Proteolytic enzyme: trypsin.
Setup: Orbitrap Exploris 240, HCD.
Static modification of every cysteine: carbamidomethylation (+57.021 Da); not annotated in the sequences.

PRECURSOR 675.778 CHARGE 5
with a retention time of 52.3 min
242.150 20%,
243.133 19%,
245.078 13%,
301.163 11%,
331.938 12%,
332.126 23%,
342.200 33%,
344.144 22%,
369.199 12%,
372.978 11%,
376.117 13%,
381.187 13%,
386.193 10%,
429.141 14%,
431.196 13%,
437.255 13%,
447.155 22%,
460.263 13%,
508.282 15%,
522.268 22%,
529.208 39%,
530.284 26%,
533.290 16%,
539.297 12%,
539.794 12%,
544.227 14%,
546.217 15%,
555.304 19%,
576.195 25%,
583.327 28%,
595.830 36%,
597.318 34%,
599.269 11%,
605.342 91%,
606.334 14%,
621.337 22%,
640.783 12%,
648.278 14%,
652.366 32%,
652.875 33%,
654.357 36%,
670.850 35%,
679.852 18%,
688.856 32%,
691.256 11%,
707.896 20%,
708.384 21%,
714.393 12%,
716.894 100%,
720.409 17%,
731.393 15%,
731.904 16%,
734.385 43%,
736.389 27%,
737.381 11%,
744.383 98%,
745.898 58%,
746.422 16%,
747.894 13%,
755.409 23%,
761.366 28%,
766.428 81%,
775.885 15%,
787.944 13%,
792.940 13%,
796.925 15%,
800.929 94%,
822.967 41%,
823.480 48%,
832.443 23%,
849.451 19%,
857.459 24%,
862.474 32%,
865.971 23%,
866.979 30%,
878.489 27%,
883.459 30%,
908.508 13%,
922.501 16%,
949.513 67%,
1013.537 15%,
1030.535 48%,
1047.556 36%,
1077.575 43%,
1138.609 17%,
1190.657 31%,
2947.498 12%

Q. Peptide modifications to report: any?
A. None.

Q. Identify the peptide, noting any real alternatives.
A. RPETVATQFKMSLLQLVEILQSKEPAYVR
Estimated probability: 99%

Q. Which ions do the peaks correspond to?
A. {"y12++": 716.89, "y5": 605.34, "y13++": 766.43, "y8": 949.51, "b9": 1030.54, "y9": 1077.58, "y6": 734.39, "y14++": 822.97, "y10++": 595.83, "b6": 654.36, "internal LVE": 342.20, "y11++": 652.37, "y7": 862.47, "b12++": 688.86, "y10": 1190.66, "b8": 883.46, "b5": 583.33, "y15-NH3++": 878.49, "b13-H2O++": 736.39, "y9-H2O++": 530.28, "b15-NH3++": 857.46, "b15++": 865.97, "b7": 755.41, "y12-NH3++": 708.38, "internal LQ": 242.15, "y12-H2O++": 707.90, "internal EI": 243.13, "b12-H2O++": 679.85, "b16++": 922.50, "y4": 508.28, "internal KMSL": 460.26, "y3": 437.26, "b14-H2O++": 792.94, "y9++ M+1": 539.79, "y9++": 539.30, "b7-H2O++": 369.20}

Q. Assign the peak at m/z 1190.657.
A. The peak at m/z 1190.657 belongs to y10, i.e. the last 10 residues (LQSKEPAYVR), charge 1+.

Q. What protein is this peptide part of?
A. Unconventional myosin-Ic (MYO1C, O00159), residues 596 to 624.

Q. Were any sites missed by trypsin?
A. Yes, 2; the enzyme did not cut after K10 and K23.

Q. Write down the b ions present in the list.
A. b5, b6, b7, b8, b9, b12, b15 and b16.